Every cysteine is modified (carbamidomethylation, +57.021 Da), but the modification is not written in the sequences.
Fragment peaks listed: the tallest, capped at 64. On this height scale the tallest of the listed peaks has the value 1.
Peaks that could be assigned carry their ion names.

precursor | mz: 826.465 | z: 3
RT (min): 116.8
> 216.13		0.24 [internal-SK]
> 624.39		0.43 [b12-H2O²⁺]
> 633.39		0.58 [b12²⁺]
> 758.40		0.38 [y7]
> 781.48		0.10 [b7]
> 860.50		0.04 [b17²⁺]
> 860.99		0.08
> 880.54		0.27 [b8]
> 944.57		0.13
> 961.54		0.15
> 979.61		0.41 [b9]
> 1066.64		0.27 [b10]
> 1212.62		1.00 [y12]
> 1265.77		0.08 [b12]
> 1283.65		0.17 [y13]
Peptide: LLRPAMVVVSKAPSAAQPSINEKA, 0.90
PTMs: none
Formula: C109H189N31O32S
Calculated monoisotopic mass: 2476.3836 Da
Intensity explained: 92%
Bond coverage: 7 of 23
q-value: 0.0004
From protein: Protein GrpE (grpE, Q88DU1)
Protein's organism: Pseudomonas putida
Neutral mass: 2476.373 Da

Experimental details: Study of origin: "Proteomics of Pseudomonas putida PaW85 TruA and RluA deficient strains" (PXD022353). The sample was taken from Pseudomonas putida KT2440. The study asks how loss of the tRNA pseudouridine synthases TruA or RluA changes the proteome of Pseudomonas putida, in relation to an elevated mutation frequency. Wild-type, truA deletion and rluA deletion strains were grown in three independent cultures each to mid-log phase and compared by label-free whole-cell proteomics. Conditions of this sample: strain: PaW85 (KT2440 isogenic); material: whole cells; genotype: wild type; medium: M9 glucose + casamino acids; time: mid-log phase. Proteolysis: trypsin. Analysis was carried out on LTQ Orbitrap XL.